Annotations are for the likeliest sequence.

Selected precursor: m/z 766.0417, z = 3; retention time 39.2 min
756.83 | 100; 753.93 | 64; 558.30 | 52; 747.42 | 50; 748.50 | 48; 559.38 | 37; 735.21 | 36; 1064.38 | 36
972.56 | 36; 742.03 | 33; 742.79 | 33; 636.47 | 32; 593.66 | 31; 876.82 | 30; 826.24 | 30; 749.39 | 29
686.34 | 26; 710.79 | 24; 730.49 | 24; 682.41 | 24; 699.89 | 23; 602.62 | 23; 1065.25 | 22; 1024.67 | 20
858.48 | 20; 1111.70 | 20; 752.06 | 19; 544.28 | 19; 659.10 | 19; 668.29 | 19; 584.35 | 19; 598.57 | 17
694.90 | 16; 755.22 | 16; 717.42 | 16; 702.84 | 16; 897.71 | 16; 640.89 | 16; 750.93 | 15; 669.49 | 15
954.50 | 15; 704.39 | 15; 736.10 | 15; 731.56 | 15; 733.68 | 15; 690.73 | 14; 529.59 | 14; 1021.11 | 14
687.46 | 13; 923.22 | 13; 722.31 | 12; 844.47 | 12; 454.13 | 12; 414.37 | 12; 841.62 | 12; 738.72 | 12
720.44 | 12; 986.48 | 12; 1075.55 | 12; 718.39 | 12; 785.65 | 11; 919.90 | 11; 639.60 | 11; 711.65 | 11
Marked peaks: 544.28: y5, 858.48: y8 +GQE, 986.48: y9 +Q, 636.47: y12 2+ +SPT, 1064.38: y20 2+, 742.03: y21 3+ +P, 1024.67: b10, 1111.70: b11 +S, 876.82: b17 2+
Call: APSSSDRPLLSPTQGQEGPQDK as its M+1 isotope 30% / other 70%

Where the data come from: The material is from Homo sapiens. Proteins were cut into peptides with trypsin. Spectra from LTQ Orbitrap Velos, fragmentation method CID. Fragment m/z values are accurate only to about 0.5.